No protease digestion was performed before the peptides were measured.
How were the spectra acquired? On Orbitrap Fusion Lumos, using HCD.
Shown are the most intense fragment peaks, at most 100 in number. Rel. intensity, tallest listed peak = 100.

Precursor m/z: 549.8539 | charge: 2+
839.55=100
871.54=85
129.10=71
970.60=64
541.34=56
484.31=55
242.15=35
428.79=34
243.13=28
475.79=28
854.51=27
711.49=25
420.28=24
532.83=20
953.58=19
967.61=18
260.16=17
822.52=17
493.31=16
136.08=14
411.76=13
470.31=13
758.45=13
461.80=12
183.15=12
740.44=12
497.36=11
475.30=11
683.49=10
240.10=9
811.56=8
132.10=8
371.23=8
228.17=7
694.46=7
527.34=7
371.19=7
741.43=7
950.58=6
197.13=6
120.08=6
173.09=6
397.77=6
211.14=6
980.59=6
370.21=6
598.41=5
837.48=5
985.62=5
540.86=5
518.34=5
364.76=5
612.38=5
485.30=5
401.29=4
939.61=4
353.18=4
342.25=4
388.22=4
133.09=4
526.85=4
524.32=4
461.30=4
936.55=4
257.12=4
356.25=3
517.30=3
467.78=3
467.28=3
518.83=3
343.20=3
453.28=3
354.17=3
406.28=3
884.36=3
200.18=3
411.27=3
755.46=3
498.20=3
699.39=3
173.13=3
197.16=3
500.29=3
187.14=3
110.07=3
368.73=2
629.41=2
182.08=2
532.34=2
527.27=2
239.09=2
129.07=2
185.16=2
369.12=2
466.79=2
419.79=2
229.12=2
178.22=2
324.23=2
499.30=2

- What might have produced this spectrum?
  KVLRTLQQI - confident, 99%

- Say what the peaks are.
  y1 at 132.10 | a2 at 200.18 | b2-17 at 211.14 | b2 at 228.17 | y2-18 at 242.15 | y2-17 at 243.13 | int. QQ at 257.12 | y2 at 260.16 | b3-17 at 324.23 | int. TLQ at 343.20 | b6(2+) at 356.25 | y3-18 at 370.21 | y3-17 at 371.19 | y3 at 388.22 | b7-18(2+) at 411.27 | b7-17(2+) at 411.76 | b7(2+) at 420.28 | int. VLRT at 470.31 | b8-18(2+) at 475.30 | b8-17(2+) at 475.79 | b8(2+) at 484.31 | b4 at 497.36 | int. RTLQ at 499.30 | precursor-17(2+) at 541.34 | b5 at 598.41 | a6 at 683.49 | b6-17 at 694.46 | b6 at 711.49 | y6-18 at 740.44 | y6-17 at 741.43 | y6 at 758.45 | a7 at 811.56 | b7-17 at 822.52 | b7 at 839.55 | y7-17 at 854.51 | y7 at 871.54 | a8 at 939.61 | b8-17 at 950.58 | y8-17 at 953.58 | b8 at 967.61 | y8 at 970.60